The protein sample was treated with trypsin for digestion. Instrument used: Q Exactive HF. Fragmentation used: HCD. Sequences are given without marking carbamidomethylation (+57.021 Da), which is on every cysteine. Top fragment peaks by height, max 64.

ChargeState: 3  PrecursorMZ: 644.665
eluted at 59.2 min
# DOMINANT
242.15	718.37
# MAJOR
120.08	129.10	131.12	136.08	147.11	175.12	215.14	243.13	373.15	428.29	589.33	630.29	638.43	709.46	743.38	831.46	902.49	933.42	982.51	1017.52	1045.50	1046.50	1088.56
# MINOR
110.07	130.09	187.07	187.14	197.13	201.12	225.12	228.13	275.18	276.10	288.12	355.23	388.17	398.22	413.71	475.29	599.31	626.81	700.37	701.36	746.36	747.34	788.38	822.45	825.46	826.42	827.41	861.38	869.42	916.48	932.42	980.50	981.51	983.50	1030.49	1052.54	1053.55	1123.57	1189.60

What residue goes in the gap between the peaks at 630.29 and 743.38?
Spacing 113.09 -> leucine or isoleucine (L/I), residue mass 113.08.

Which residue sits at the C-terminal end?
K, that is, lysine.

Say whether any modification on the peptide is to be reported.
No, none.

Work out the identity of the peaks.
147.11: y1 +K, 475.29: y4 +SQL, 589.33: y5 +N, 718.37: y6 +E, 831.46: y7 +L, 902.49: y8 +A, 1017.52: y9 +D, 1088.56: y10 +A, 1189.60: y11 +T, 243.13: b2 +LE, 630.29: b5 +ICN, 743.38: b6 +L, 1030.49: b9 +TAD, 129.10: y1-H2O, 130.09: y1-NH3, 700.37: y6-H2O, 701.36: y6-NH3, 225.12: b2-H2O, 826.42: b7-H2O, 215.14: a2, 288.12: internal-TAD, 388.17: internal-ICN

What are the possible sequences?
LEICNLTADALENSQLK
Estimated confidence: 99%
Lower-ranked matches: none found
Further peaks fit a co-eluting peptide: LFHPVEVTEAVAPIPLAK, 3+, precursor 644.37. Ions: 398.22: b3, 428.29: y4, 638.43: y6, 709.46: y7, 822.45: b7, 1052.54: b9, 1123.57: b10